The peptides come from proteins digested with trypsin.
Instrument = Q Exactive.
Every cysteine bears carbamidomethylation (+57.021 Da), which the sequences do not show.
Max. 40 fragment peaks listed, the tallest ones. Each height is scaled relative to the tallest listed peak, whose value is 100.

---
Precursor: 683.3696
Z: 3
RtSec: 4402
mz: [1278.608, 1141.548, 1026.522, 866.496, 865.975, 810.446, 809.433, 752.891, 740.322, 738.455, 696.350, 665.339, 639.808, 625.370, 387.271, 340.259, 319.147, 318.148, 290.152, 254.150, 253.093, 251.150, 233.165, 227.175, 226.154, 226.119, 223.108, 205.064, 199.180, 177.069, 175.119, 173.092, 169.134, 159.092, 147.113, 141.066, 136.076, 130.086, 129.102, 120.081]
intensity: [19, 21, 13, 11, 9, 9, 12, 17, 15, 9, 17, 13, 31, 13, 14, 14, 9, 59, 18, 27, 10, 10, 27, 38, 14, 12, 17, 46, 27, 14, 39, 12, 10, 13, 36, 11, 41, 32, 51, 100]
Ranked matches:
1. M[Oxidation]GLLLLLHDTDRFSSSVK (0.99)
Modifications: oxidation on M1 | Elemental formula: C90H150N24O28S | Monoisotopic mass: 2047.0772 Da | Precursor mass error: +4.8 ppm | Bonds covered: 10 of 17 | Stretches of unproven order: M1-G2, T10-D11, R12-V17
Interpreted peaks: Imm-F (120.081) | b3 (318.148) | y1-H2O (129.102) | b2 (205.064) | LL internal (227.175) | y1 (147.113) | y1-NH3 (130.086) | y11++ (639.808) | b3-CH4SO (254.150) | LL-CO internal (199.180) | y10 (1141.548) | y11 (1278.608) | a3 (290.152) | y12++ (696.350) | y13++ (752.891) | a2 (177.069) | LLL internal (340.259) | y9 (1026.522) | y14++ (809.433) | b2-CH4SO (141.066) | HD internal (253.093) | LH internal (251.150) | y7 (810.446) | y15++ (865.975)